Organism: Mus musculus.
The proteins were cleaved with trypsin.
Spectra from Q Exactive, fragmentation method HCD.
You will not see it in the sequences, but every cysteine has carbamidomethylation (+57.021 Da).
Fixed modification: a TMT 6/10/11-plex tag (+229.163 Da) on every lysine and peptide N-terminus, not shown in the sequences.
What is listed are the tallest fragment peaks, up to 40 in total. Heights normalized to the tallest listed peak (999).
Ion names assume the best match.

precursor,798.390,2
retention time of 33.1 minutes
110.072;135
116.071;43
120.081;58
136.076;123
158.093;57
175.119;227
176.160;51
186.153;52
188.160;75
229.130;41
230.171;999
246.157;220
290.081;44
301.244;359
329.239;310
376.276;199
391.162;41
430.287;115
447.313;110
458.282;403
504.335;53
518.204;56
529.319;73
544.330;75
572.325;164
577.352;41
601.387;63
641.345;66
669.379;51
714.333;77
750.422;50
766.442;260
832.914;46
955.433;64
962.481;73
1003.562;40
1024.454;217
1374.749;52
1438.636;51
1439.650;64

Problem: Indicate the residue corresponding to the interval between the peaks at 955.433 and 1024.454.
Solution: Peak-to-peak difference 69.021; matches serine (S) with dehydration, residue mass 69.021.

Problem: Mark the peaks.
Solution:
y1 +R: 175.12
y2 +A: 246.16
y8: 955.43
y9 +S[Dehydrated]: 1024.45
b1 +V: 329.24
b2 +E: 458.28
b3 +N: 572.33
b4 +S[Dehydrated]: 641.35
b7 +GTY: 962.48
y1-NH3: 158.09
y2-NH3: 229.13
y4-NH3: 518.20
a1: 301.24
a2: 430.29
a3: 544.33
int(CE): 290.08
int(S[Dehydrated]GTY): 391.16
imm. Y: 136.08
intact tag: 230.17

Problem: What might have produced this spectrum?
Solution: VENS[Dehydrated]GTYVCEAR - strong

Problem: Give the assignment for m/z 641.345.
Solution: That's b4 at m/z 641.345, in other words the first 4 residues (VENS), charge 1+.

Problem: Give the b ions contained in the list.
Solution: b1, b2, b3, b4 and b7.

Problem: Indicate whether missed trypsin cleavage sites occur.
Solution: No.